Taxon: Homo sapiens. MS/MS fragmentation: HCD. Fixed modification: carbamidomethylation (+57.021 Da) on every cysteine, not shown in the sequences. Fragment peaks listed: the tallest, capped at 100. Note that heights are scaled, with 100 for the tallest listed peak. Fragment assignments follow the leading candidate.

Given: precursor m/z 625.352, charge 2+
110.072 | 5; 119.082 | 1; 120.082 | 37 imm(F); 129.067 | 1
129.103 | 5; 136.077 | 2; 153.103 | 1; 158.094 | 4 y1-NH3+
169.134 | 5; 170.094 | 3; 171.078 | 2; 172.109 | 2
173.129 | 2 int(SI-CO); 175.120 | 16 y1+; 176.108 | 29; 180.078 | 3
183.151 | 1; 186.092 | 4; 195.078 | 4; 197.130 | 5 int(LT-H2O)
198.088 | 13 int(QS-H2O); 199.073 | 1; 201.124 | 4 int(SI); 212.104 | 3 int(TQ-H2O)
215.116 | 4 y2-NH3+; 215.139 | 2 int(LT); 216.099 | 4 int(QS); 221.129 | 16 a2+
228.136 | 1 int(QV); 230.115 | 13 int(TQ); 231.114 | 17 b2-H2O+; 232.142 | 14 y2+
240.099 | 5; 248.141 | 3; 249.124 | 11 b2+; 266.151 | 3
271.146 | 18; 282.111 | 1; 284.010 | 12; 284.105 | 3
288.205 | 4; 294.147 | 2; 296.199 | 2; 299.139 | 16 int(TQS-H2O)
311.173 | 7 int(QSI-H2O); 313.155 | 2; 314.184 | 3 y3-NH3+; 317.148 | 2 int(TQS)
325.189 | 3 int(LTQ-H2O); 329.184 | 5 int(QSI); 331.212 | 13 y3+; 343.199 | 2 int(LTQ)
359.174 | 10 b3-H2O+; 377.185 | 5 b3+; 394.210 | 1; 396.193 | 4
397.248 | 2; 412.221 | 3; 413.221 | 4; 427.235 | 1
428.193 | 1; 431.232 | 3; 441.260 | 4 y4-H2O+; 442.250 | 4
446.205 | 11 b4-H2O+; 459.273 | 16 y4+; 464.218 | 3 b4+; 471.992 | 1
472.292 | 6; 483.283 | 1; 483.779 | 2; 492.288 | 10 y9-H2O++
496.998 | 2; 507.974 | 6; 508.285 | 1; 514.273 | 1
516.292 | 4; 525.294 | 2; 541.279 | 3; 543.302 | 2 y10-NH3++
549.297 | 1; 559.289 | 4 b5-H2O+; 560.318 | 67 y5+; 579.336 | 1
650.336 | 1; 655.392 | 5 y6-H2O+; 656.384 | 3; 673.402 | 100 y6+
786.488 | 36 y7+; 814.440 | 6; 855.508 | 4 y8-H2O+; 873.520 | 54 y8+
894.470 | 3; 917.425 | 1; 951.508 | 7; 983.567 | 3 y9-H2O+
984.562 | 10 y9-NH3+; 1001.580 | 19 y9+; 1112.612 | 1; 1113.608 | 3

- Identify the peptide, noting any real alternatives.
  FTQSILTQVGR
Assignment confidence: 99%

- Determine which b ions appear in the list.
  b2, b3 and b4.

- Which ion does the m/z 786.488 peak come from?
  The peak at m/z 786.488 comes from y7+, that is, the last 7 residues (ILTQVGR), charge 1+.

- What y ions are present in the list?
  y1, y2, y3, y4, y5, y6, y7, y8 and y9.